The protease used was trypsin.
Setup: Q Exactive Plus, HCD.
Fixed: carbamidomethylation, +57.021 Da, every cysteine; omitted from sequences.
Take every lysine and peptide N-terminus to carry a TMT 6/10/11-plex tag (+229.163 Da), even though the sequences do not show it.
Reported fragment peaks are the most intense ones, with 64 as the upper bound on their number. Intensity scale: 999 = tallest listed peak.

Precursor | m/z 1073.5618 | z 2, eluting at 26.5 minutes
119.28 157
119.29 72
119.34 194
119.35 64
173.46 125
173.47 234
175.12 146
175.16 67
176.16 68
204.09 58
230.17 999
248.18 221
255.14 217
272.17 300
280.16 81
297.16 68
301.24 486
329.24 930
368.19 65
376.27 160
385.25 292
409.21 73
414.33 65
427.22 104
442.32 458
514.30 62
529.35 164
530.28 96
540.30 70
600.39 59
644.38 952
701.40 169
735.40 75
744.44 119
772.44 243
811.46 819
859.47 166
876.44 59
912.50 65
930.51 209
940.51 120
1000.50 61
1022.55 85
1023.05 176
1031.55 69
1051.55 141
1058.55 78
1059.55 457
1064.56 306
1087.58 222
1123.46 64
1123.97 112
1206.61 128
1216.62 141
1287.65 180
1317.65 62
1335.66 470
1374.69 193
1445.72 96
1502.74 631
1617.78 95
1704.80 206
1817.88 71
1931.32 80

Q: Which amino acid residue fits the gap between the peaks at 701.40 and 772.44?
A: The gap equals 71.04 and corresponds to alanine (A), which has a residue mass of 71.04.

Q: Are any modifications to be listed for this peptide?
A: Nope.

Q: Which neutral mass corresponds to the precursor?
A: With 1.00728 as the proton mass, (m/z − 1.00728) × 2 = 2145.109 Da.

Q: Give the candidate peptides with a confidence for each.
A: VISDGASAEFEPVTEIPR
Certainty: 99%

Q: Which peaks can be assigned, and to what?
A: y1 = 175.12, whole tag = 230.17, y2-NH3 = 255.14, y2 = 272.17, a1 = 301.24, b1 = 329.24, y3 = 385.25, a2 = 414.33, int. EPVT = 427.22, b2 = 442.32, y4 = 514.30, b3 = 529.35, int. PVTEI = 540.30, b4 = 644.38, b5 = 701.40, a6 = 744.44, b6 = 772.44, y7 = 811.46, b7 = 859.47, b8-H2O = 912.50, b8 = 930.51, y8 = 940.51, a9 = 1031.55, b9 = 1059.55, prec-H2O(2+) = 1064.56, y9 = 1087.58, b10 = 1206.61, y10 = 1216.62, y11 = 1287.65, b11-H2O = 1317.65, b11 = 1335.66, y12 = 1374.69, y13 = 1445.72, y14 = 1502.74, y15 = 1617.78, y16 = 1704.80, y17 = 1817.88

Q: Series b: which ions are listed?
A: b1, b2, b3, b4, b5, b6, b7, b8, b9, b10 and b11.